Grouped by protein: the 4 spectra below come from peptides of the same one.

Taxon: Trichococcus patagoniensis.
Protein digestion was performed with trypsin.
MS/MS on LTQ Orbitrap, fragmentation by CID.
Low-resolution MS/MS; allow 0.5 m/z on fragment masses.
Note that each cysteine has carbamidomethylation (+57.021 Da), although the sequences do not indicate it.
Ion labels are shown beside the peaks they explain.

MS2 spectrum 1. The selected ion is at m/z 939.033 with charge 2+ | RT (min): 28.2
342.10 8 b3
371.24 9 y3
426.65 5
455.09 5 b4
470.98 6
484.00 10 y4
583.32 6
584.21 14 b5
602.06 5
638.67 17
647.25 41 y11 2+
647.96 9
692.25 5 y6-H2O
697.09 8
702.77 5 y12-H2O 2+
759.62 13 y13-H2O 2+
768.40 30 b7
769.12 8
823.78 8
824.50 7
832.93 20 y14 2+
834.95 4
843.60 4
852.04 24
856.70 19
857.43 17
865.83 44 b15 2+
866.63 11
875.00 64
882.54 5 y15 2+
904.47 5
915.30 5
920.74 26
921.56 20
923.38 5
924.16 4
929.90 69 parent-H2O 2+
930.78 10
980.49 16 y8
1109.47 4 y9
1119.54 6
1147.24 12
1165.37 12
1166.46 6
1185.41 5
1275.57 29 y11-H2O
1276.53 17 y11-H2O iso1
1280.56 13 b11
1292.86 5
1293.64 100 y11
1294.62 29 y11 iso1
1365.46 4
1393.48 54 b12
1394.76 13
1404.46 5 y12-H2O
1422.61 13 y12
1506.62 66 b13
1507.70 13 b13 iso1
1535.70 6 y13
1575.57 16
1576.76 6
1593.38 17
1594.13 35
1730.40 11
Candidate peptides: {"IVELEPSENRLILSHK": "99%"}

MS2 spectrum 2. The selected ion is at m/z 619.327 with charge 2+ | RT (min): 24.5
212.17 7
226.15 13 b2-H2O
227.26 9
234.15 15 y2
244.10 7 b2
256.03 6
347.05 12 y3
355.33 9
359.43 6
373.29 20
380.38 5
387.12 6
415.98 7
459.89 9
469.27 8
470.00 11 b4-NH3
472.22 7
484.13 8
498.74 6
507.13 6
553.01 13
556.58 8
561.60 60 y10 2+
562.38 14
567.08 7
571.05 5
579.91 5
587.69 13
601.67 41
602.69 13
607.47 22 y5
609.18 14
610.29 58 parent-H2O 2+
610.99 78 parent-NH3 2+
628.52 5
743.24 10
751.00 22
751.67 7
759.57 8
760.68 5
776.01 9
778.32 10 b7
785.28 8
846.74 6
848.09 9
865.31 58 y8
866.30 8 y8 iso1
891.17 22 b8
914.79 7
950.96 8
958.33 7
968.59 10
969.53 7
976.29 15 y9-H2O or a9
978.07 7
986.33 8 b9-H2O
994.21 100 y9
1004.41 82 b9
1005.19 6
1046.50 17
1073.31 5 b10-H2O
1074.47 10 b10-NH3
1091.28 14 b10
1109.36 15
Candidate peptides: {"DKENGSFLLSK": "99%"}

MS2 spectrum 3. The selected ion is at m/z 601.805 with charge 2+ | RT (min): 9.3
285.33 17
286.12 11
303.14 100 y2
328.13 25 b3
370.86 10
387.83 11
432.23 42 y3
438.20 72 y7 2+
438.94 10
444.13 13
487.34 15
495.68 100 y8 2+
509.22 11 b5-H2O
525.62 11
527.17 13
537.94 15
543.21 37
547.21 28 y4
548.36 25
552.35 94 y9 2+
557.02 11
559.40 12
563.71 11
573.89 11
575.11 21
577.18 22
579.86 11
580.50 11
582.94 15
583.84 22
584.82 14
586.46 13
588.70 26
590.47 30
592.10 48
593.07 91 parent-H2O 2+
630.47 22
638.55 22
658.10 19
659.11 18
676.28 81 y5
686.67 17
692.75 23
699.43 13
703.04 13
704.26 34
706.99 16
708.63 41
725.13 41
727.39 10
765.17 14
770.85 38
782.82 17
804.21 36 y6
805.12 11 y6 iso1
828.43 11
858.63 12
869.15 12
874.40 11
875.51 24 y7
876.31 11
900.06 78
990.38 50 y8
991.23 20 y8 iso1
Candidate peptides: {"VLDAKEDEQR": "99%"}

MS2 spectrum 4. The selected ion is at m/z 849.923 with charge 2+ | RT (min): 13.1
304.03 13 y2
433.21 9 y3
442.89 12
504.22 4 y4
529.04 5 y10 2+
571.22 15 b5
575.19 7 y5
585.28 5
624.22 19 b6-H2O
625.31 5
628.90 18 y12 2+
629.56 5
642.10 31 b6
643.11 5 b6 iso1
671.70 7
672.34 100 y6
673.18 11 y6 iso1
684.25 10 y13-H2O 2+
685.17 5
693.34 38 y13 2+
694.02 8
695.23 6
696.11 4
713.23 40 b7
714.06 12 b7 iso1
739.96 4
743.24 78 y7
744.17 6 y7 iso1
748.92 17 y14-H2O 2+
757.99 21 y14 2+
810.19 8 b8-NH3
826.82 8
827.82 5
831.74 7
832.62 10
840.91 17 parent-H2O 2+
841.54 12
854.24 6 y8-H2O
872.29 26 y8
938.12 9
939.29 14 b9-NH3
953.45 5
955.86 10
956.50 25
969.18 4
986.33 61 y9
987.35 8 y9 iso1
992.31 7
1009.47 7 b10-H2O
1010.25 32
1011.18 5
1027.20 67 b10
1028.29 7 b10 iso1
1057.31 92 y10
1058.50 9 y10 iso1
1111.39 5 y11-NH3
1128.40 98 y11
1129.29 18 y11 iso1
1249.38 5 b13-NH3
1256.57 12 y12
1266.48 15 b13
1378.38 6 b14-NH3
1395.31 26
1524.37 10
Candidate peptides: {"ALEEKAANEAPAAEER": "99%"}

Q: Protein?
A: SSU ribosomal protein S1P (C8U37_10772, A0A2T5ILJ9).

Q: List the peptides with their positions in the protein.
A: DKENGSFLLSK (96-106), IVELEPSENRLILSHK (175-190), VLDAKEDEQR (350-359), ALEEKAANEAPAAEER (366-381).

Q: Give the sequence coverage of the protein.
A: 13% coverage, from 53 of 420 residues.